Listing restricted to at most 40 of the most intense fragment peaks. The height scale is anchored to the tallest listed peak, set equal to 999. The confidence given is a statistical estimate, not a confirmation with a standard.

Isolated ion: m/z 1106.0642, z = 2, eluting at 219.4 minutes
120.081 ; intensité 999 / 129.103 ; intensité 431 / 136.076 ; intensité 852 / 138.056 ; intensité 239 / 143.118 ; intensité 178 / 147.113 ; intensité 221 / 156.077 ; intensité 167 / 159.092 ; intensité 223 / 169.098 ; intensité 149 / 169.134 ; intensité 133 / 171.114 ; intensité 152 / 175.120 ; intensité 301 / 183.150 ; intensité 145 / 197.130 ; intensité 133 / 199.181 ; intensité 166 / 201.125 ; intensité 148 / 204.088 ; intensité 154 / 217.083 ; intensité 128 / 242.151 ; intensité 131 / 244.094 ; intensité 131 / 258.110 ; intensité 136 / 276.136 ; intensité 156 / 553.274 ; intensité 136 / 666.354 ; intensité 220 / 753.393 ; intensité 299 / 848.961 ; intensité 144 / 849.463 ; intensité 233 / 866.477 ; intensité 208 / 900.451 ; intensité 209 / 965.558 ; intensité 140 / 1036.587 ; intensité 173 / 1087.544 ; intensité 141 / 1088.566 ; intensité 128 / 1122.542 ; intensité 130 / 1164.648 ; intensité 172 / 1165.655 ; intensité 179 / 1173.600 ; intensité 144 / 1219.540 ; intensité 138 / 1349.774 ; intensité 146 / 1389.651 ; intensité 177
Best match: LIGADADFFSEMVVDAAQAIK - 0.60
Measured neutral mass: 2210.114 Da
Fragment ions:
- 147.113: y1
- 129.103: y1-H2O
- 199.181: a2
- 120.081: immonium F
Apparently also in the isolation window: MTQIMFETFNC(cam)PAMYVAIQAVLSLYASGR, 3+, precursor 1104.89. Ions: y1 175.120, y5 553.274, y6 666.354, y7 753.393, y8 866.477

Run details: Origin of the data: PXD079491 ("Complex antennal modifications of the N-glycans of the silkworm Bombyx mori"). In terms of species, the sample is from Bombyx mori. Experimental condition: extract: HILIC glycopeptide enrichment, trypsin in-solution digest. The protease here was trypsin. Fragment spectra were generated by HCD and measured on Q Exactive HF.